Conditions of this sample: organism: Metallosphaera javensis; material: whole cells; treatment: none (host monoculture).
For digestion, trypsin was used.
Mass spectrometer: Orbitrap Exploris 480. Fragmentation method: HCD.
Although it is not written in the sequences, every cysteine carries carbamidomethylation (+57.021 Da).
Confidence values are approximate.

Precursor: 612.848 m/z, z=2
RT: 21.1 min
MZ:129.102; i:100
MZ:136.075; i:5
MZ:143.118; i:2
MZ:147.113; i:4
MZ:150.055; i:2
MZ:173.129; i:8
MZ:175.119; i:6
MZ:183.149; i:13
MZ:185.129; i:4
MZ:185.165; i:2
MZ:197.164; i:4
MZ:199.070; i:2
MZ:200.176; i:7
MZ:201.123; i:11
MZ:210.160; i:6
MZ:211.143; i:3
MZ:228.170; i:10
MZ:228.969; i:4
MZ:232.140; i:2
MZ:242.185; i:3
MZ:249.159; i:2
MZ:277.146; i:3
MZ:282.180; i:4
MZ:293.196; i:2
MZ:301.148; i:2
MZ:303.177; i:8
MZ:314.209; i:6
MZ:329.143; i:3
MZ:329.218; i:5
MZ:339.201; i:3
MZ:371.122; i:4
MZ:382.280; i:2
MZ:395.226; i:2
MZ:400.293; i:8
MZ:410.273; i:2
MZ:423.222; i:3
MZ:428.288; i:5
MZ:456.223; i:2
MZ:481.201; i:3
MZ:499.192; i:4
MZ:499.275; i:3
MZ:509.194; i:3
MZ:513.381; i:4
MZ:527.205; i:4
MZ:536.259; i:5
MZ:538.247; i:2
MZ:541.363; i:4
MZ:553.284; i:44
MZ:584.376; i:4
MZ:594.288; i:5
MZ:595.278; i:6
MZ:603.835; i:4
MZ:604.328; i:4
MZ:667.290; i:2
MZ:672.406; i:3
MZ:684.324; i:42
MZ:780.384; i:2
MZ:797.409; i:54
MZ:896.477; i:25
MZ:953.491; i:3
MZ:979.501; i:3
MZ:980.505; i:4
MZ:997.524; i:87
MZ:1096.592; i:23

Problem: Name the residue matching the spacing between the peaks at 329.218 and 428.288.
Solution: Peak-to-peak difference 99.070; matches valine (V), residue mass 99.068.

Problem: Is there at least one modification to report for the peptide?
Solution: No, none.

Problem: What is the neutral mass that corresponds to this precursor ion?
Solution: The expression (m/z − 1.00728) × 2 evaluates to 1223.681 Da.

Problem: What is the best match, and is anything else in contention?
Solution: KVTVIMPSHGR 99%

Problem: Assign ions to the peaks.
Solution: y(1) at 175.119, y(2) at 232.140, y(5) at 553.284, y(5)++ at 277.146, y(6) at 684.324, y(7) at 797.409, y(8) at 896.477, y(9) at 997.524, y(10) at 1096.592, b(2) at 228.170, b(3) at 329.218, b(4) at 428.288, b(6) at 672.406, y(5)-NH3 at 536.259, y(7)-NH3 at 780.384, y(9)-NH3 at 980.505, b(2)-H2O at 210.160, b(2)-NH3 at 211.143, b(4)-H2O at 410.273, a(2) at 200.176, a(4) at 400.293, internal VT-CO at 173.129, internal VT at 201.123, internal TVI at 314.209

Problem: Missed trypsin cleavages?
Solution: 1 missed: after K1.

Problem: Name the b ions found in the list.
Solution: b2, b3, b4 and b6.